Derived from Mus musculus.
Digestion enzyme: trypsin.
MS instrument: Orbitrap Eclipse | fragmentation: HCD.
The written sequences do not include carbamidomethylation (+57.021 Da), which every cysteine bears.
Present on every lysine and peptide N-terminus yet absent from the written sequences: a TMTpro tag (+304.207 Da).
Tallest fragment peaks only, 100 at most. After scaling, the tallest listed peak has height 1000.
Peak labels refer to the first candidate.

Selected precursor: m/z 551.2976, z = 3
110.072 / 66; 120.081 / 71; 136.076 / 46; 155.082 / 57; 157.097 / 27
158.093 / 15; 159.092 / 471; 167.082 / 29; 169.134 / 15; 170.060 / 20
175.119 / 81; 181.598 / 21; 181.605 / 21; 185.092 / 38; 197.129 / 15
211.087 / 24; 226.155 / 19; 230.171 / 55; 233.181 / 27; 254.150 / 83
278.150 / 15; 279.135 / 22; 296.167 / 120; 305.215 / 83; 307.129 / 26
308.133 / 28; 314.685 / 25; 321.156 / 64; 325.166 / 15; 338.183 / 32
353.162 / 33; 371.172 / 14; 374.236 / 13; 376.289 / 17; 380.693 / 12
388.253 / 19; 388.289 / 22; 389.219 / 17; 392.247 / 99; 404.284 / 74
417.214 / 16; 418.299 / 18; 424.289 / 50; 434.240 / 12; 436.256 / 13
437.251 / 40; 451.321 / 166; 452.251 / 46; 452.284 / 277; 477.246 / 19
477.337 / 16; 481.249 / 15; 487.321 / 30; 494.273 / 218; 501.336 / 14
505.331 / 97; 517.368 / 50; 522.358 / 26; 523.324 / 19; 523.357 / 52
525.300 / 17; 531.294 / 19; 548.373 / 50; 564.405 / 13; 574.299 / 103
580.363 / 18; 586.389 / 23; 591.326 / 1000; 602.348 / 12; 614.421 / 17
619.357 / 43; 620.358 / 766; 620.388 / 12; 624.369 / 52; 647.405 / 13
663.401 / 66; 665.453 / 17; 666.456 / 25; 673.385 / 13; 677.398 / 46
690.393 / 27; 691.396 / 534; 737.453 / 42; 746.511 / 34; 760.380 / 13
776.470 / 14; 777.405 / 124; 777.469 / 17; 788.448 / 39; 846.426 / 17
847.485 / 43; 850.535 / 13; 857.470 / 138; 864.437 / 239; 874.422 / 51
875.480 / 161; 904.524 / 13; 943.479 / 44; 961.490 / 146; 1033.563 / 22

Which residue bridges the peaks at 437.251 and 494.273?
Taking the difference yields 57.022, in agreement with glycine (G), residue mass 57.021.

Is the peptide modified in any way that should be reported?
Modifications to report: none.

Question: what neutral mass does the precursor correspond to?
Using (m/z − 1.00728) × 3, the mass is 1650.871 Da.

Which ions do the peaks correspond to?
y1 175.12 | y2 338.18 | y3 437.25 | y4 494.27 | y5 591.33 | y5²⁺ 296.17 | y6 777.41 | y7 864.44 | y8 961.49 | y8²⁺ 481.25 | b1 392.25 | b2 505.33 | b3 620.36 | b4 691.40 | b5 788.45 | b6 875.48 | y1-NH3 158.09 | y2-NH3 321.16 | y4-NH3 477.25 | y5-NH3 574.30 | y6-NH3 760.38 | y6-NH3²⁺ 380.69 | y7-H2O 846.43 | y8-H2O 943.48 | b2-H2O 487.32 | b3-H2O 602.35 | b4-H2O 673.39 | b6-H2O 857.47 | a2 477.34 | a4 663.40 | a6 847.49 | int PG 155.08 | int GV 157.10 | int PS-H2O 167.08 | int PS 185.09 | int PGV 254.15 | int PSW-H2O 353.16 | int PSW 371.17 | int PGVY 417.21 | immonium Y 136.08 | immonium W 159.09 | intact tag 305.22

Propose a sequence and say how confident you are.
SLDAPSWPGVYR
Chance of being right: 99%

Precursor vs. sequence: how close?
m/z (calc) = 551.2970; error = +1.2 ppm.

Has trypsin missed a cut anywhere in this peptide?
It has none.